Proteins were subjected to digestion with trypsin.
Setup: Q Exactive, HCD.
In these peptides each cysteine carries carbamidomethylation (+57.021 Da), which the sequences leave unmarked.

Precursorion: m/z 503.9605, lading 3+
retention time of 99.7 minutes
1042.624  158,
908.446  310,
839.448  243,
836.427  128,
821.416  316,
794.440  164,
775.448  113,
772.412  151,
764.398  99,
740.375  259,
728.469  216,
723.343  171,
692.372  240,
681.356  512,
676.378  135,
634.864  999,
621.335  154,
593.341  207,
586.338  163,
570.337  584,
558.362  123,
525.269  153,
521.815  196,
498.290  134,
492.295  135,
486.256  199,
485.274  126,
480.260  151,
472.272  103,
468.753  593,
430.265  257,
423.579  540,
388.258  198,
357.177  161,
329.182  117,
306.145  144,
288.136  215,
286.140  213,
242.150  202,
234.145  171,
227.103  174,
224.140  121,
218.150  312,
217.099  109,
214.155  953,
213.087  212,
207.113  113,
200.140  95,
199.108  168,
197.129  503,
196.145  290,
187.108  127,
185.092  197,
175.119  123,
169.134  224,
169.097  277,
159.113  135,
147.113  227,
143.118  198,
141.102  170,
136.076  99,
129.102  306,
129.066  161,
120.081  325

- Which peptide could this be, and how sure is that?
  QIPEGSGIGIKPVSK
Confidence: 0.99

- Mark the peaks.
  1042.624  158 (y11+),
908.446  310 (?),
839.448  243 (?),
836.427  128 (?),
821.416  316 (b9-H2O+),
794.440  164 (?),
775.448  113 (?),
772.412  151 (?),
764.398  99 (b8-H2O+),
740.375  259 (?),
728.469  216 (y7+),
723.343  171 (?),
692.372  240 (?),
681.356  512 (?),
676.378  135 (?),
634.864  999 (y13++),
621.335  154 (?),
593.341  207 (?),
586.338  163 (y12++),
570.337  584 (?),
558.362  123 (y5+),
525.269  153 (b5+),
521.815  196 (y11++),
498.290  134 (?),
492.295  135 (?),
486.256  199 (?),
485.274  126 (?),
480.260  151 (?),
472.272  103 (?),
468.753  593 (?),
430.265  257 (y4+),
423.579  540 (y13+++),
388.258  198 (?),
357.177  161 (?),
329.182  117 (?),
306.145  144 (?),
288.136  215 (?),
286.140  213 (?),
242.150  202 (b2+),
234.145  171 (y2+),
227.103  174 (?),
224.140  121 (b2-H2O+),
218.150  312 (?),
217.099  109 (?),
214.155  953 (a2+),
213.087  212 (?),
207.113  113 (?),
200.140  95 (?),
199.108  168 (?),
197.129  503 (?),
196.145  290 (?),
187.108  127 (?),
185.092  197 (?),
175.119  123 (?),
169.134  224 (?),
169.097  277 (?),
159.113  135 (?),
147.113  227 (y1+),
143.118  198 (?),
141.102  170 (?),
136.076  99 (?),
129.102  306 (y1-H2O+),
129.066  161 (?),
120.081  325 (?)
Further peaks fit a co-eluting peptide: APVM(ox)LAAYR (2+), giving b2+ at 169.10 | y1+ at 175.12 | y4+ at 480.26 | y5+ at 593.34 | y6+ at 740.38 | y7+ at 839.45